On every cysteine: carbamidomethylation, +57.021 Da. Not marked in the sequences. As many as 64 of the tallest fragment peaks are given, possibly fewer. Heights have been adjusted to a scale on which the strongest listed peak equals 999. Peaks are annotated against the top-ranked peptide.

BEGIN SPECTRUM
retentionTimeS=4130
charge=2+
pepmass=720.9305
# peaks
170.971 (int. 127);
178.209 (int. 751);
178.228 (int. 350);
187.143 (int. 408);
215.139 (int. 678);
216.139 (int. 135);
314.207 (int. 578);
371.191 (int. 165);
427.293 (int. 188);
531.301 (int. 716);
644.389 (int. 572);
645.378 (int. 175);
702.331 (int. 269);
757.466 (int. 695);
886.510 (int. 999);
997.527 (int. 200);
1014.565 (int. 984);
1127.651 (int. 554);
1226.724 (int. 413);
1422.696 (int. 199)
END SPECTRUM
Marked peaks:
m/z 531.301: y_4
m/z 644.389: y_5 +I
m/z 757.466: y_6 +I
m/z 886.510: y_7 +E
m/z 1014.565: y_8 +Q
m/z 1127.651: y_9 +L
m/z 1226.724: y_10 +V
m/z 215.139: b_2 +TI
m/z 314.207: b_3 +V
m/z 427.293: b_4 +L
m/z 997.527: y_8-NH3
m/z 187.143: a_2
m/z 371.191: LQE internal
Best hit: TIVLQEIIGK(+114.04)GR, confident, 99%
Chemical formula: C63H113N19O19 | Matched intensity: 78% | Cleavages seen: 7 of 11 | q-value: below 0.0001 | Protein's organism: Homo sapiens | Neutral mass: 1439.846 Da | Stretches of unproven order: T1-I2, G9-R12

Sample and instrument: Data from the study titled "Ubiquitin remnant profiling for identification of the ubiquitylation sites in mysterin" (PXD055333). Derived from Homo sapiens. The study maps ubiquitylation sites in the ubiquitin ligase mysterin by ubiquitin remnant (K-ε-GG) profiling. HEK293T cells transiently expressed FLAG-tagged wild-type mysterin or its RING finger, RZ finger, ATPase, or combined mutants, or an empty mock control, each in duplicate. Conditions of this sample: strain: HEK293T; material: cells; genotype: mysterin wild type overexpression; extract: K-ε-GG ubiquitin remnant peptide enrichment. The digestion used trypsin. Acquisition: HCD on Orbitrap Fusion Lumos.